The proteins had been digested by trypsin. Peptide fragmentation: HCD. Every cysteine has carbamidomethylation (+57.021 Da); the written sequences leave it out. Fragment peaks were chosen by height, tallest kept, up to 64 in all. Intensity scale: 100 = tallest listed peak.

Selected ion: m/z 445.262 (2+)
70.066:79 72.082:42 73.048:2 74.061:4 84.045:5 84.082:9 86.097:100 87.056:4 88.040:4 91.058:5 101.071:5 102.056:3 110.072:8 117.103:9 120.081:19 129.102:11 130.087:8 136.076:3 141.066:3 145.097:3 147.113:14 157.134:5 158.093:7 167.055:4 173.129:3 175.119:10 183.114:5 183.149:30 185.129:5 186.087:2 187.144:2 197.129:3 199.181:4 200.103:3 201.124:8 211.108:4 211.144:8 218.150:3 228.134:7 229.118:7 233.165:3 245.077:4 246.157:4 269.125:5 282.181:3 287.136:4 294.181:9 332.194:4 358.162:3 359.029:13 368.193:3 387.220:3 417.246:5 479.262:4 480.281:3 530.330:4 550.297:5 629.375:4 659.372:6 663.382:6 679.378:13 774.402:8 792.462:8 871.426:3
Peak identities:
* 147.113 = y1 +K
* 294.181 = y2 +F
* 480.281 = y4 +SV
* 679.378 = y6 +AQ
* 792.462 = y7 +L
* 211.144 = b2 +PL
* 282.181 = b3 +A
* 129.102 = y1-H2O
* 130.087 = y1-NH3
* 479.262 = b5-H2O
* 183.149 = a2
* 157.134 = LA-CO internal
* 185.129 = LA internal
* 200.103 = AQ internal
* 269.125 = AQS-H2O internal
* 287.136 = AQS internal
* 70.066 = immonium P
* 72.082 = immonium V
* 84.045 = immonium Q-NH3
* 84.082 = immonium K-NH3
* 86.097 = immonium L/I
* 101.071 = immonium Q
* 120.081 = immonium F
Ranking:
- PLAQSVFK	98%
Modified residues: none
Elemental formula: C42H68N10O11
Bond coverage: 6 of 7
Precursor neutral mass: 888.509 Da
Stretches of unproven order: S5-V6